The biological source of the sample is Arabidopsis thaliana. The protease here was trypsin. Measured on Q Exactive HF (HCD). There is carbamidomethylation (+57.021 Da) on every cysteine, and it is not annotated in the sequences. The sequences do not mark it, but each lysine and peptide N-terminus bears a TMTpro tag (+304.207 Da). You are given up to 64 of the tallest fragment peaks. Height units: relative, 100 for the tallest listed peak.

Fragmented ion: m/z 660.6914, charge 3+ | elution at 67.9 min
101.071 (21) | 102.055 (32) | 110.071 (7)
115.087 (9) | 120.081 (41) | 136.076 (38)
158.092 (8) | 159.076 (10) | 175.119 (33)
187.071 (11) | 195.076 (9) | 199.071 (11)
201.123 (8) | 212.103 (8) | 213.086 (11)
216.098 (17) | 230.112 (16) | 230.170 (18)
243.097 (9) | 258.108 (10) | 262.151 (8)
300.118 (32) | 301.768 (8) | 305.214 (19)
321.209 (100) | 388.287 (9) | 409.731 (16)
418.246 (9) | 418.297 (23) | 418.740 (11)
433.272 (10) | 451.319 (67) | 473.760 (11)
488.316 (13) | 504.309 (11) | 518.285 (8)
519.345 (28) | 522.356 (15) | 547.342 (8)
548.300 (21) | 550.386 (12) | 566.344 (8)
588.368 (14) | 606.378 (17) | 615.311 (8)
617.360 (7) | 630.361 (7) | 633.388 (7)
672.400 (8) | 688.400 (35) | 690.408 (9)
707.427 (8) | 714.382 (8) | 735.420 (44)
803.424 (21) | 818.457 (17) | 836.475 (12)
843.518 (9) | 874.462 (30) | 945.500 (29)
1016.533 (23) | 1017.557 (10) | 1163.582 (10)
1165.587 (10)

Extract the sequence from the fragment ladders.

The precursor, m/z 660.6914 with charge state 3+, has neutral mass 1979.052 Da.

y series from the C-terminal end, starting value H2O + H+ (19.018):
y1 175.119: +156.101 = R
y2 262.151: +87.032 = S
y4 488.316: +226.165 = tentatively L/I + L/I
y5 617.360: +129.044 = E
y6 688.400: +71.040 = A
y7 803.424: +115.024 = D
y8 874.462: +71.038 = A
y9 945.500: +71.038 = A
y10 1016.533: +71.033 = A
Going from the last y ion to the whole peptide (MH+): 963.53 = a gap, not read here

The b ladder begins at 1.007 (a proton) and is read from the N-terminus:
b1 418.297: +417.290 = L/I with the terminal +304.21
b2 519.345: +101.048 = T
b3 606.378: +87.033 = S
b4 735.420: +129.042 = E
b5 836.475: +101.055 = T

Joining the ladders at b 836.475 and y 1016.533: 128.06 = Q

What the steps support is LTSETQAAADAE<226.165>SR; they leave the rest open. L stands for leucine or isoleucine, which have the same mass.

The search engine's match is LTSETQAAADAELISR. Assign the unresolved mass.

226.165 Da is LI, whose residues add up to 226.168.
Calculated mass 1979.050 Da; observed 1979.052 Da.

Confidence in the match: 0.99
Fragment matches:
735.420,b4
688.400,y6
175.119,y1
102.055,Imm-E
874.462,y8
945.500,y9
519.345,b2
418.297,b1
1016.533,y10
101.071,Imm-Q
803.424,y7
305.214,whole tag
606.378,b3
818.457,b5-H2O
588.368,b3-H2O
488.316,y4
836.475,b5
1017.557,b7-H2O
258.108,int(AAD)
262.151,y2
707.427,a4
158.092,y1-NH3
617.360,y5